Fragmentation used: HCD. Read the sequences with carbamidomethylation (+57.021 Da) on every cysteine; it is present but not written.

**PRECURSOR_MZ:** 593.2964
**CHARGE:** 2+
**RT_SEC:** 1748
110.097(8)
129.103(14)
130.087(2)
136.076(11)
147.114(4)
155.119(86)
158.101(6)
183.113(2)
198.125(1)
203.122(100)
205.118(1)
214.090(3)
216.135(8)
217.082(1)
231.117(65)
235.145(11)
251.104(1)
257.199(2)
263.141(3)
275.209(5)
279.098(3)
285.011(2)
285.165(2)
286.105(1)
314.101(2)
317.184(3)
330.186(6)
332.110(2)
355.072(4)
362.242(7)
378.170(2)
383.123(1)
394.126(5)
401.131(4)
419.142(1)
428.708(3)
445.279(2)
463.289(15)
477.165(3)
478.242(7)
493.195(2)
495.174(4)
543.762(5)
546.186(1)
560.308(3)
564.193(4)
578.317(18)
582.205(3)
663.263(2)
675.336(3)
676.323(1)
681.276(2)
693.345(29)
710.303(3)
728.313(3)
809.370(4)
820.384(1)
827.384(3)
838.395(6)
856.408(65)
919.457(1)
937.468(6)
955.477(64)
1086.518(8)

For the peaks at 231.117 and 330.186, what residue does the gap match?
The match is valine (V): gap 99.069, residue mass 99.068.

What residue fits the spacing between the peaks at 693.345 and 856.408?
Observed difference: 163.063. Matching residue: tyrosine (Y). Residue mass: 163.063.

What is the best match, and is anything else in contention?
VMVYDDTSKK (99%)

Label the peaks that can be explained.
129.103,y1-H2O
130.087,y1-NH3
136.076,imm(Y)
147.114,y1
198.125,internal SK-H2O
203.122,a2
216.135,internal SK
217.082,internal DT
231.117,b2
235.145,internal VY-CO
251.104,internal YD-CO
257.199,y2-H2O
263.141,internal VY
275.209,y2
279.098,internal YD
314.101,internal DDT-H2O
317.184,internal TSK
330.186,b3
332.110,internal DDT
362.242,y3
378.170,internal VYD
394.126,internal YDD
419.142,internal DDTS
428.708,y7^2+
445.279,y4-H2O
463.289,y4
478.242,y8^2+
493.195,internal VYDD
495.174,internal YDDT
543.762,y9^2+
560.308,y5-H2O
578.317,y5
675.336,y6-H2O
676.323,y6-NH3
693.345,y6
838.395,y7-H2O
856.408,y7
937.468,y8-H2O
955.477,y8
1086.518,y9